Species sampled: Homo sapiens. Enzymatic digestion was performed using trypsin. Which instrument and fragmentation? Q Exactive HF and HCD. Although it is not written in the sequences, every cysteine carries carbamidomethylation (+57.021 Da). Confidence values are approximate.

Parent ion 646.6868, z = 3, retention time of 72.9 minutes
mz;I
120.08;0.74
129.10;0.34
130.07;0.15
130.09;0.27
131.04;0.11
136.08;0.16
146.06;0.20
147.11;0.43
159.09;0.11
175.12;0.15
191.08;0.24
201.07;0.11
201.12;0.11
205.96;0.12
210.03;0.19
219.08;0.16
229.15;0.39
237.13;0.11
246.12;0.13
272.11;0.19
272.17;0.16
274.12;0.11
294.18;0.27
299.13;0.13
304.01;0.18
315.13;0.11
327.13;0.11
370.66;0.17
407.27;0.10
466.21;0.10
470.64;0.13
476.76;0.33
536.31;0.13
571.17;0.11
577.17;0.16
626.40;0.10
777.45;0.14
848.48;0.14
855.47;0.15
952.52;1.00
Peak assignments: 159.09 is immonium W; 175.12 is y1; 246.12 is a2; 272.17 is y2; 274.12 is b2; 327.13 is int(PND); 476.76 is y8^2; 626.40 is y5; 855.47 is y7; 952.52 is y8
Putative IDs:
  SWGVATASLIPNDQLLPR (prob. 0.90)
Elemental formula: C87H140N24O26
Monoisotopic mass: 1937.0371 Da
Intensity explained: 28%
Bond coverage: 6 of 17
Neutral mass: 1937.039 Da